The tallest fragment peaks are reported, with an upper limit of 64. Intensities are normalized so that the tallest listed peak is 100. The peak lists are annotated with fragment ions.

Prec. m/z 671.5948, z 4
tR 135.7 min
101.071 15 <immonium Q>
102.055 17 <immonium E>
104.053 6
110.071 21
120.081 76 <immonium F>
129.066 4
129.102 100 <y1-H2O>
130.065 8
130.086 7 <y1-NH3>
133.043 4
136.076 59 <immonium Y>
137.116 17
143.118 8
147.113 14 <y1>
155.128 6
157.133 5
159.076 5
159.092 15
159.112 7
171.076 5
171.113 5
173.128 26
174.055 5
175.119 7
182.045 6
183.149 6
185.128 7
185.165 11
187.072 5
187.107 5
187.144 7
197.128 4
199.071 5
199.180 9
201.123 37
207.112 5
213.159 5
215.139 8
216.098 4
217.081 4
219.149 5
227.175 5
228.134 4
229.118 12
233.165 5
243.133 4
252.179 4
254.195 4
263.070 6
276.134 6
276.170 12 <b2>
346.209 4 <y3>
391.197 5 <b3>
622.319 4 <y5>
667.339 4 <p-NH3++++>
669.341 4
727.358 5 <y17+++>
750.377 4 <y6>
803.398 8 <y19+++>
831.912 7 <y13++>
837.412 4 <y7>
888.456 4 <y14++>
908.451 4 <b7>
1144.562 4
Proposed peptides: {"FKDIFQEIYDKQYKSQFEAQK": "almost certain, 99%"}
Molecular formula: C125H183N29O37; Precursor mass error: +6.4 ppm; Matched intensity: 51%; Bonds covered: 10 of 20

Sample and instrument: The sample is from Homo sapiens. The sample: material: prostate tissue (FFPE radical prostatectomy); extract: whole cell protein extract, SAX fractionated; method: Super-SILAC spike-in reference, Q Exactive. For digestion, trypsin was used. Fragment ions were generated by HCD.